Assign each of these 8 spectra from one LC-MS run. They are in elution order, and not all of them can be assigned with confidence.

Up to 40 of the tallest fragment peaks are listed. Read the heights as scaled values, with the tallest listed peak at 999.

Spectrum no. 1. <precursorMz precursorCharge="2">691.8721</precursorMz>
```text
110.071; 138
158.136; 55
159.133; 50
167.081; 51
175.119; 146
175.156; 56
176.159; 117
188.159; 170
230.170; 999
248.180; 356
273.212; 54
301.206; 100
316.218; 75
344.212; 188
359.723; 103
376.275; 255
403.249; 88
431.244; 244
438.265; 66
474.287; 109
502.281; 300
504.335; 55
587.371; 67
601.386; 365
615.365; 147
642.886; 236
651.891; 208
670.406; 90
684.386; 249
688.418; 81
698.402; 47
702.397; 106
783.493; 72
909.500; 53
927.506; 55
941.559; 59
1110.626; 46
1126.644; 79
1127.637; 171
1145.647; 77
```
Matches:
- [TMT6plex]-NSAIS[Phospho]PQK[TMT6plex] | 90%
Modifications: a TMT 6/10/11-plex tag on the N-terminus, phosphorylation on S5 and a TMT 6/10/11-plex tag on K8 | Monoisotopic mass: 1381.7372 Da | Organism: Homo sapiens
Fragment ions: 376.275 [y(1)], 504.335 [y(2)], 601.386 [y(3)], 344.212 [b(1)], 431.244 [b(2)], 502.281 [b(3)], 615.365 [b(4)], 670.406 [y(4)-H3PO4], 783.493 [y(5)-H3PO4], 941.559 [y(7)-H3PO4], 684.386 [b(5)-H3PO4], 909.500 [b(7)-H3PO4], 316.218 [a(1)], 403.249 [a(2)], 474.287 [a(3)], 587.371 [a(4)], 642.886 [parent-H3PO4(2+)], 230.170 [cleaved tag]

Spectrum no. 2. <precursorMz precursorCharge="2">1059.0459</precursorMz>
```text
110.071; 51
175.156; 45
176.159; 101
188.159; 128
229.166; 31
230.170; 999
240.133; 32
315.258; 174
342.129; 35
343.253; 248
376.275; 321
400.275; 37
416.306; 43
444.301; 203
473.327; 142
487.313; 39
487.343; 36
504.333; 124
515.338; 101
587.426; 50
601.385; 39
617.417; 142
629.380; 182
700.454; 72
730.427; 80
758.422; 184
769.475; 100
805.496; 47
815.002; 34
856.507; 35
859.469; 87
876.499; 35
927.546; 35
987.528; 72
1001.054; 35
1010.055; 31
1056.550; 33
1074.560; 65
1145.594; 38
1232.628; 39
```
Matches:
- [TMT6plex]-LTANETQSASST[Phospho]LQK[TMT6plex] | 55%
- [TMT6plex]-LTANETQSAS[Phospho]STLQK[TMT6plex] | 30%
- [TMT6plex]-LTANETQSASS[Phospho]TLQK[TMT6plex] | 10%
The site of the modification is ambiguous.
Organism: Homo sapiens
Fragment ions for the leading candidate: 376.275 [y(1)], 504.333 [y(2)], 617.417 [y(3)], 343.253 [b(1)], 444.301 [b(2)], 515.338 [b(3)], 629.380 [b(4)], 758.422 [b(5)], 859.469 [b(6)], 987.528 [b(7)], 1074.560 [b(8)], 1145.594 [b(9)], 1232.628 [b(10)], 700.454 [y(4)-H3PO4], 1056.550 [b(8)-H2O], 315.258 [a(1)], 416.306 [a(2)], 487.343 [a(3)], 601.385 [a(4)], 730.427 [a(5)], 1010.055 [parent-H3PO4(2+)], 230.170 [cleaved tag]

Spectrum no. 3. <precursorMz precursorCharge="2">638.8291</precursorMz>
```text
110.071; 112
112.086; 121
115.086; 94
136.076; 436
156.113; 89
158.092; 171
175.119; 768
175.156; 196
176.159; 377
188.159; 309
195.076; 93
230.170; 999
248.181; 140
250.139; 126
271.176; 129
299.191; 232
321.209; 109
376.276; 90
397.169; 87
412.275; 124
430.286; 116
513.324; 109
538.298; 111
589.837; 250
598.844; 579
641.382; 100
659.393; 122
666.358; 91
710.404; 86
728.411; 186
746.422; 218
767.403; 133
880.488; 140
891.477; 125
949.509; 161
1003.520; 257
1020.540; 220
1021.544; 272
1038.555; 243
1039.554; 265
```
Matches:
- [TMT6plex]-S[Phospho]LTQSYLR | 99%
Modifications: a TMT 6/10/11-plex tag on the N-terminus and phosphorylation on S1 | Monoisotopic mass: 1275.6427 Da | Organism: Homo sapiens
Fragment ions: 175.119 [y(1)], 538.298 [y(4)], 666.358 [y(5)], 767.403 [y(6)], 880.488 [y(7)], 397.169 [b(1)], 158.092 [y(1)-NH3], 271.176 [y(2)-NH3], 412.275 [b(2)-H3PO4], 513.324 [b(3)-H3PO4], 641.382 [b(4)-H3PO4], 728.411 [b(5)-H3PO4], 891.477 [b(6)-H3PO4], 589.837 [parent-H3PO4(2+)], 112.086 [imm. R-NH3], 136.076 [imm. Y], 230.170 [cleaved tag]

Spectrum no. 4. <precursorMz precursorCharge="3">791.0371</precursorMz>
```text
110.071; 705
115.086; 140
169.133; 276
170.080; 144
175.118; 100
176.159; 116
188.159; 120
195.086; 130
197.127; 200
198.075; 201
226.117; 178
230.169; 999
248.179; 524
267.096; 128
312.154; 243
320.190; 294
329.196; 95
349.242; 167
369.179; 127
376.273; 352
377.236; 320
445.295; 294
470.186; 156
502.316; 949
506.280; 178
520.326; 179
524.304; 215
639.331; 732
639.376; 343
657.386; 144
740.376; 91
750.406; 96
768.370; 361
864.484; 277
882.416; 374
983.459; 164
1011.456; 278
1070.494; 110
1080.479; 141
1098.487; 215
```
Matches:
- [TMT6plex]-FFDENESPVDPQHGS[Phospho]K[TMT6plex] | 99%
Modifications: a TMT 6/10/11-plex tag on the N-terminus, phosphorylation on S15 and a TMT 6/10/11-plex tag on K16 | Monoisotopic mass: 2370.0935 Da | Organism: Homo sapiens
Fragment ions: 376.273 [y(1)], 369.179 [y(4)(2+)], 377.236 [b(1)], 524.304 [b(2)], 639.331 [b(3)], 768.370 [b(4)], 882.416 [b(5)], 1011.456 [b(6)], 1098.487 [b(7)], 445.295 [y(2)-H3PO4], 502.316 [y(3)-H3PO4], 639.376 [y(4)-H3PO4], 320.190 [y(4)-H3PO4(2+)], 864.484 [y(6)-H3PO4], 1080.479 [b(7)-H2O], 349.242 [a(1)], 740.376 [a(4)], 983.459 [a(6)], 1070.494 [a(7)], 169.133 [internal-PV-CO], 195.086 [internal-HG], 197.127 [internal-PV], 226.117 [internal-PQ], 312.154 [internal-PVD], 110.071 [imm. H], 230.169 [cleaved tag]

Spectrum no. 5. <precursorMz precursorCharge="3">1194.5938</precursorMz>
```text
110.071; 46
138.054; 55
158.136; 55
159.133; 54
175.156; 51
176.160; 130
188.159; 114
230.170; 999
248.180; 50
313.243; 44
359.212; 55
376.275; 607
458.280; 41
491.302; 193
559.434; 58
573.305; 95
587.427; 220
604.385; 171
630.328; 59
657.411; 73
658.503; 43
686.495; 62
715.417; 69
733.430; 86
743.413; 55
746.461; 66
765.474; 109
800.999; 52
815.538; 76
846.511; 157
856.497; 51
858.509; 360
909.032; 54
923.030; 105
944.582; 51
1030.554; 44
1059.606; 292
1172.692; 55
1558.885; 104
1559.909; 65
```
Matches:
- [TMT6plex]-K[TMT6plex]VEEDLK[TMT6plex]ADEPSS[Phospho]EES[Phospho]DLEIDK[TMT6plex] | 50%
- [TMT6plex]-K[TMT6plex]VEEDLK[TMT6plex]ADEPS[Phospho]SEES[Phospho]DLEIDK[TMT6plex] | 45%
- [TMT6plex]-K[TMT6plex]VEEDLK[TMT6plex]ADEPS[Phospho]S[Phospho]EESDLEIDK[TMT6plex] | 5%
The site of the modification is ambiguous.
Fragment ions for the leading candidate: 376.275 [y(1)], 491.302 [y(2)], 604.385 [y(3)], 733.430 [y(4)], 846.511 [y(5)], 587.427 [b(1)], 686.495 [b(2)], 815.538 [b(3)], 944.582 [b(4)], 1059.606 [b(5)], 1172.692 [b(6)], 765.474 [b(7)(2+)], 800.999 [b(8)(2+)], 858.509 [b(9)(2+)], 923.030 [b(10)(2+)], 715.417 [y(4)-H2O], 1030.554 [y(7)-H3PO4], 559.434 [a(1)], 658.503 [a(2)], 657.411 [internal-DLK[TMT6plex]A], 230.170 [cleaved tag]

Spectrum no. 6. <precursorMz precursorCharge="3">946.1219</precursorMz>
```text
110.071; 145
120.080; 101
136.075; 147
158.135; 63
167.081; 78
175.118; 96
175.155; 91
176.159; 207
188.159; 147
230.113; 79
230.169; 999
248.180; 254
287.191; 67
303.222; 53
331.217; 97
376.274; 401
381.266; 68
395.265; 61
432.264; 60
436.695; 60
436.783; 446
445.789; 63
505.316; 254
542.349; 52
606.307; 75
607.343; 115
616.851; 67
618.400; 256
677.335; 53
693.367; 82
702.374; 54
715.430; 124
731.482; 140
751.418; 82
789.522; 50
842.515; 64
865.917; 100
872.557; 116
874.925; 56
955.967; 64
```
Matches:
- [TMT6plex]-TTK[TMT6plex]T[Phospho]PEDGDY[Phospho]SYEIIEK[TMT6plex] | 40%
- [TMT6plex]-TTK[TMT6plex]T[Phospho]PEDGDYS[Phospho]YEIIEK[TMT6plex] | 35%
- [TMT6plex]-TTK[TMT6plex]T[Phospho]PEDGDYSY[Phospho]EIIEK[TMT6plex] | 25%
The site of the modification is ambiguous.
Organism: Homo sapiens
Fragment ions for the leading candidate: 376.274 [y(1)], 505.316 [y(2)], 618.400 [y(3)], 731.482 [y(4)], 677.335 [y(8)(2+)], 331.217 [b(1)], 432.264 [b(2)], 789.522 [b(3)], 395.265 [b(3)(2+)], 842.515 [y(5)-H2O], 872.557 [b(4)-H3PO4], 436.783 [b(4)-H3PO4(2+)], 607.343 [b(7)-H3PO4(2+)], 693.367 [b(9)-H3PO4(2+)], 303.222 [a(1)], 136.075 [imm. Y], 230.169 [cleaved tag]

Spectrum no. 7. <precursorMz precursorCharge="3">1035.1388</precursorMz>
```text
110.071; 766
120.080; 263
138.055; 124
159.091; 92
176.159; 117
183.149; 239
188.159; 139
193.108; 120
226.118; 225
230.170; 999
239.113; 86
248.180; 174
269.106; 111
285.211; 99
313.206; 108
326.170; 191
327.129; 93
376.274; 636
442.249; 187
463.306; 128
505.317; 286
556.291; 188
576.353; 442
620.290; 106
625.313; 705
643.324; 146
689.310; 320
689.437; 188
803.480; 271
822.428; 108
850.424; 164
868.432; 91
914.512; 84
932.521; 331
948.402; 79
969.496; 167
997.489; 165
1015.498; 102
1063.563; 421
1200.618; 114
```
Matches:
- [TMT6plex]-M[Oxidation]ENS[Phospho]PQFPIDGC[Carbamidomethyl]TTHMENLAEK[TMT6plex] | 85%
Modifications: a TMT 6/10/11-plex tag on the N-terminus, oxidation on M1, phosphorylation on S4, carbamidomethylation on C12 and a TMT 6/10/11-plex tag on K22 | Monoisotopic mass: 3102.3904 Da | Organism: Homo sapiens
Fragment ions: 376.274 [y(1)], 505.317 [y(2)], 576.353 [y(3)], 689.437 [y(4)], 803.480 [y(5)], 932.521 [y(6)], 1063.563 [y(7)], 1200.618 [y(8)], 620.290 [b(3)], 914.512 [y(6)-H2O], 442.249 [b(2)-CH4SO], 556.291 [b(3)-CH4SO], 689.310 [b(4)-H3PO4], 948.402 [b(6)-CH4SO], 226.118 [internal-PQ], 239.113 [internal-TH], 269.106 [internal-HM], 326.170 [internal-PID], 110.071 [imm. H], 120.080 [imm. F], 230.170 [cleaved tag]

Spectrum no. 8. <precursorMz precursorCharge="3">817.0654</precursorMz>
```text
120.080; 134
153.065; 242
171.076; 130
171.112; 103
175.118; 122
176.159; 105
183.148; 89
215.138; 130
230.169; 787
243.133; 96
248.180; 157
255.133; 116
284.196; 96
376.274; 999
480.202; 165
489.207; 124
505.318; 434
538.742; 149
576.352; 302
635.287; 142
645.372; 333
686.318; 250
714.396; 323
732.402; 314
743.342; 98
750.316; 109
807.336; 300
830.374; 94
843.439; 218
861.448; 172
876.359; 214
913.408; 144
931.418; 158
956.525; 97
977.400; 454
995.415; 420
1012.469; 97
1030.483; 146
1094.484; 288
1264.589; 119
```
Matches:
- [TMT6plex]-M[Oxidation]EEDGSTVLGLLESS[Phospho]AEK[TMT6plex] | 95%
Modifications: a TMT 6/10/11-plex tag on the N-terminus, oxidation on M1, phosphorylation on S15 and a TMT 6/10/11-plex tag on K18 | Monoisotopic mass: 2448.1748 Da | Organism: Homo sapiens
Fragment ions: 376.274 [y(1)], 505.318 [y(2)], 576.352 [y(3)], 635.287 [b(3)], 750.316 [b(4)], 807.336 [b(5)], 995.415 [b(7)], 1094.484 [b(8)], 1264.589 [b(10)], 645.372 [y(4)-H3PO4], 732.402 [y(5)-H3PO4], 861.448 [y(6)-H3PO4], 686.318 [b(4)-CH4SO], 743.342 [b(5)-CH4SO], 830.374 [b(6)-CH4SO], 876.359 [b(6)-H2O], 931.418 [b(7)-CH4SO], 977.400 [b(7)-H2O], 1030.483 [b(8)-CH4SO], 171.112 [internal-LG], 215.138 [internal-LE-CO], 243.133 [internal-LE], 284.196 [internal-LGL], 230.169 [cleaved tag]

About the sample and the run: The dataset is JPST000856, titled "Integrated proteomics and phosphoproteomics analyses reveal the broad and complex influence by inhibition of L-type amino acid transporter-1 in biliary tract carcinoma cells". The sample is from Homo sapiens. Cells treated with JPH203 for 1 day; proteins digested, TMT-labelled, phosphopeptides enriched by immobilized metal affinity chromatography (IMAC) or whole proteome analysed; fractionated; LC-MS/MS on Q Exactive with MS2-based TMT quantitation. Sample details: strain: KKU-100; material: biliary tract cancer cells; extract: IMAC phosphopeptide enrichment. The digesting enzyme was trypsin. The instrument in this experiment was Q Exactive.